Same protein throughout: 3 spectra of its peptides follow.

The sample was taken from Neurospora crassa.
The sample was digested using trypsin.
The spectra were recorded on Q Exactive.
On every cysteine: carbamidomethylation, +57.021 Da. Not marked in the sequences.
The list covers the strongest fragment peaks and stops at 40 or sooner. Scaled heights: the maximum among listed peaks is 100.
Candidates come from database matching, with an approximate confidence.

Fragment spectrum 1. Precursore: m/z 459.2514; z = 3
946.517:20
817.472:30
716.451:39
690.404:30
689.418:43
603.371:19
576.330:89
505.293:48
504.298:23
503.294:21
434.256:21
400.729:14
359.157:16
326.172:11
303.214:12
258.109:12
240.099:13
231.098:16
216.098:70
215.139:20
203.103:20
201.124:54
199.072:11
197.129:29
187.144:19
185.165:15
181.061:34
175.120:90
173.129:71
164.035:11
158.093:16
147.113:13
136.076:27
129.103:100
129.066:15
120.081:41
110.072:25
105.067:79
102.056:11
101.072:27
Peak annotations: 175.120 [y1] | 303.214 [y2] | 434.256 [y3] | 505.293 [y4] | 576.330 [y5] | 689.418 [y6] | 817.472 [y7] | 946.517 [y8] | 216.098 [b2] | 158.093 [y1-NH3] | 400.729 [y7-NH3²⁺] | 199.072 [b2-NH3] | 359.157 [TEQ internal] | 101.072 [Imm-Q] | 102.056 [Imm-E]
Top hit: SQITEQLAAMKR, firm

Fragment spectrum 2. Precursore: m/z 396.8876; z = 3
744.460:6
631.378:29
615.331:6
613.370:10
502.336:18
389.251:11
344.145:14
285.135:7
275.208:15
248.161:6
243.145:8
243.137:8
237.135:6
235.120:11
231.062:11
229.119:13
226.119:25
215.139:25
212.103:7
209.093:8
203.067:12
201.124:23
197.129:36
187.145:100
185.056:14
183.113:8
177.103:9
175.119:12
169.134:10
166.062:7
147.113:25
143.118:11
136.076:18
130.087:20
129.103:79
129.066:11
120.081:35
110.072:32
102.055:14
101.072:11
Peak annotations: 147.113 [y1] | 275.208 [y2] | 389.251 [y3] | 502.336 [y4] | 631.378 [y5] | 744.460 [y6] | 215.139 [b2] | 129.103 [y1-H2O] | 130.087 [y1-NH3] | 613.370 [y5-H2O] | 197.129 [b2-H2O] | 187.145 [a2] | 201.124 [LD-CO internal] | 203.067 [DD-CO internal] | 229.119 [LD internal] | 231.062 [DD internal] | 243.145 [NK internal] | 344.145 [LDD internal] | 102.055 [Imm-E]
Top hit: TLDDIELNKK, firm

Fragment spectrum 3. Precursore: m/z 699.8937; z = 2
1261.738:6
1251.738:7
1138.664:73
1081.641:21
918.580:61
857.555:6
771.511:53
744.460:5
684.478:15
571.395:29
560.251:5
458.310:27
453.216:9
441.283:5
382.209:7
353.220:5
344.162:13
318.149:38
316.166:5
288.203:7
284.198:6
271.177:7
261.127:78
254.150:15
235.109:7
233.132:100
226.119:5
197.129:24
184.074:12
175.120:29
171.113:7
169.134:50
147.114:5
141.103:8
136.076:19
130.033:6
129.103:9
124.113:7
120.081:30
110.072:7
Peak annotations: 175.120 [y1] | 288.203 [y2] | 458.310 [y4] | 571.395 [y5] | 684.478 [y6] | 771.511 [y7] | 918.580 [y8] | 1081.641 [y9] | 1138.664 [y10] | 1251.738 [y11] | 261.127 [b2] | 318.149 [b3] | 271.177 [y2-NH3] | 441.283 [y4-NH3] | 197.129 [b2-CH4SO] | 254.150 [b3-CH4SO] | 233.132 [a2] | 171.113 [LG internal] | 235.109 [FS internal] | 284.198 [IIG internal] | 120.081 [Imm-F] | 136.076 [Imm-Y]
Top hit: M(+15.99)LGYFSIIGLLR, firm

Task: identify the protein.
Eukaryotic translation initiation factor 3 subunit L (NCU06279, Q7SB62).

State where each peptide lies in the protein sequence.
SQITEQLAAMKR (162-173), MLGYFSIIGLLR (192-203), TLDDIELNKK (217-226).

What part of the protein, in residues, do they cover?
The sequence coverage is 34 of 474 residues, equal to 7%.